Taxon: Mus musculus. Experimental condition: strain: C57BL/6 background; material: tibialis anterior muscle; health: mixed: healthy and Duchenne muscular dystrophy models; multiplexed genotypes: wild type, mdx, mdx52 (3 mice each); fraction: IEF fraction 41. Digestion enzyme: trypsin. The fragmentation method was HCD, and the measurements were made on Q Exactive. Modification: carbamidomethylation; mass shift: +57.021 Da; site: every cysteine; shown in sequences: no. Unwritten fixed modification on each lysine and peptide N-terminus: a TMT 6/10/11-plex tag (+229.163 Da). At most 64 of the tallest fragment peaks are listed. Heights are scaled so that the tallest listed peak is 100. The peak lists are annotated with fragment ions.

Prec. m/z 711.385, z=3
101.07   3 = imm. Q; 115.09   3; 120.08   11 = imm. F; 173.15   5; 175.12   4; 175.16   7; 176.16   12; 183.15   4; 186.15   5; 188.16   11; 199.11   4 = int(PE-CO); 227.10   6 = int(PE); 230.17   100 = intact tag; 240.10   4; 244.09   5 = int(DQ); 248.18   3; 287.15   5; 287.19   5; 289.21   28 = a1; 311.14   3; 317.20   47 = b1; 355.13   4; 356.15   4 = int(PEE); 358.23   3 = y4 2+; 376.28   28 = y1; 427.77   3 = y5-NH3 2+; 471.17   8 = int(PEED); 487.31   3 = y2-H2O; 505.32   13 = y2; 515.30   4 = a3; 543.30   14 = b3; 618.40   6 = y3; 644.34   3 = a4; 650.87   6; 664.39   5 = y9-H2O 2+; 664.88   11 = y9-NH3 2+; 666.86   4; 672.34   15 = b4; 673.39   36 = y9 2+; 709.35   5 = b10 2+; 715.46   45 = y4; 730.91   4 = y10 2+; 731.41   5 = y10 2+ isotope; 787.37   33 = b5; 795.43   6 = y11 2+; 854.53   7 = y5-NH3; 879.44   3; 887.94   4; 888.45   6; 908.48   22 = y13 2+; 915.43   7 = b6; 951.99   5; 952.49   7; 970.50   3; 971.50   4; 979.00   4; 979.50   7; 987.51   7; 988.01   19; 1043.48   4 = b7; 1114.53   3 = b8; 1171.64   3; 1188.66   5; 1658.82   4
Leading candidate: SPEEDQQAFRPLEK (very high, 99%)
Chemical formula: C88[13C]8H152N22[15N]2O30
Monoisotopic mass: 2131.1315 Da
Matched intensity: 75%
Backbone bonds with an ion: 11 of 13
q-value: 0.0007
Species: Mus musculus
Measured neutral mass: 2131.133 Da